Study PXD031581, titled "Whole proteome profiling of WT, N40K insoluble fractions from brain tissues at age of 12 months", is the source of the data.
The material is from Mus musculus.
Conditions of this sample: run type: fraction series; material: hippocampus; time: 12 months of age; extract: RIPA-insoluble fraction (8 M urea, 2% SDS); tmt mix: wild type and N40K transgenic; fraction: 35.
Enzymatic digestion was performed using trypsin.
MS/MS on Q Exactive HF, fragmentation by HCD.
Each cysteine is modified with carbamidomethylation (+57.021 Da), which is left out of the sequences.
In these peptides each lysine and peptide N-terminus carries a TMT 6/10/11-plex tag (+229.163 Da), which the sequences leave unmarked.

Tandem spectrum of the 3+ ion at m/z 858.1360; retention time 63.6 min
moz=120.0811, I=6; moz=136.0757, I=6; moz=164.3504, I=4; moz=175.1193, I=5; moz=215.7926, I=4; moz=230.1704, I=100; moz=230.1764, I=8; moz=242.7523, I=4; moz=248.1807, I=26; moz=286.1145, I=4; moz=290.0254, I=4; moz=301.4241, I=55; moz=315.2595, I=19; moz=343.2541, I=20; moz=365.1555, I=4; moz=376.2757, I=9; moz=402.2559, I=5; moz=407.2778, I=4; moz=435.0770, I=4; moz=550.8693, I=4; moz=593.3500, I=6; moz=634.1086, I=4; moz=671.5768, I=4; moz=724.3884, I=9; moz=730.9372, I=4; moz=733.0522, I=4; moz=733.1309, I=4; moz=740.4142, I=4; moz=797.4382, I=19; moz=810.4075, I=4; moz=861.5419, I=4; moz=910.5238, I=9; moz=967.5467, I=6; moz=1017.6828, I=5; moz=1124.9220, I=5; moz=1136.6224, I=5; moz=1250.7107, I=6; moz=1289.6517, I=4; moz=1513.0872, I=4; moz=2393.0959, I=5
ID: IYSFGLGGNGQLGTGSTSNRK
ID confidence: good
Mods: only the fixed ones; Chemical formula: C106[13C]8H184N30[15N]2O35; Calculated monoisotopic mass: 2571.3811 Da; Matched intensity: 52%; Bond coverage: 8 of 20; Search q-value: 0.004; From protein: Probable E3 ubiquitin-protein ligase HERC4 (Herc4, Q6PAV2); Protein's organism: Mus musculus; Measured neutral mass: 2571.386 Da; Order taken from the database: Y2-S3, G8-L12, G13-R20
Fragment assignments: 120.0811 -> immonium F | 136.0757 -> immonium Y | 230.1704 -> tag ion | 286.1145 -> GGNG internal | 315.2595 -> a1 | 343.2541 -> b1 | 376.2757 -> y1 | 593.3500 -> b3 | 740.4142 -> b4 | 797.4382 -> b5 | 910.5238 -> b6 | 967.5467 -> b7 | 1136.6224 -> y9